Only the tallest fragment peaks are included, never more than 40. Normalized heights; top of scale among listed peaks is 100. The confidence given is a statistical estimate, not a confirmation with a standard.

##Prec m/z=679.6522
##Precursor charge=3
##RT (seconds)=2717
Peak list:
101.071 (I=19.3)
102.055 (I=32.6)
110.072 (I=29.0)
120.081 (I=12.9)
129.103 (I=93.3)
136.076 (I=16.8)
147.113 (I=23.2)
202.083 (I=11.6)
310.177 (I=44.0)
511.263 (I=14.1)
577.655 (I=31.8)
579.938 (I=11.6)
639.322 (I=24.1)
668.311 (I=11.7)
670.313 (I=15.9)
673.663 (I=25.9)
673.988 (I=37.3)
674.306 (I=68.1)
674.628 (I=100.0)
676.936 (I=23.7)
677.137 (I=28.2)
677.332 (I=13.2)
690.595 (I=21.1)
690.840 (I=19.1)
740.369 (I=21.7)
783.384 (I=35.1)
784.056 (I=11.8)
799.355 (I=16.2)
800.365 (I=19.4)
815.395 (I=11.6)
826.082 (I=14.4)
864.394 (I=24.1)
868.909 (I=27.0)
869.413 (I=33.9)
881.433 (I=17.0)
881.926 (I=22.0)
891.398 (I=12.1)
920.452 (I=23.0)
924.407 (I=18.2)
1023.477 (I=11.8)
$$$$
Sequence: NSVHLEDEVSKETSGDYK (firm, 99%)
Mods: none
Chemical formula: C85H133N23O35
Matched intensity: 40%
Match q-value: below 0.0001
Precursor neutral mass: 2035.935 Da
Residues the ladder does not order: N1-S2, L5-E8, S10-K11, T13-D16
Fragment assignments:
y1-H2O	129.103
y2	310.177
y15^2+ isotope	869.413
immonium E	102.055
immonium H	110.072
y15^2+	868.909
b16^2+	864.394
y1	147.113
y14^2+	800.365
b8	924.407
immonium Y	136.076
y7	799.355
y6	670.313
b9	1023.477
b2	202.083

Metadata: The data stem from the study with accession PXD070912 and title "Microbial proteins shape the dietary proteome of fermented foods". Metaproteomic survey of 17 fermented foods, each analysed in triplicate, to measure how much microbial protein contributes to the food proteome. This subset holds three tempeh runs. Experimental condition: material: tempeh; extract: SDS lysate, S-Trap tryptic peptides. Peptides were produced with trypsin as the protease. Acquisition details: instrument Orbitrap Exploris 480, fragmentation HCD.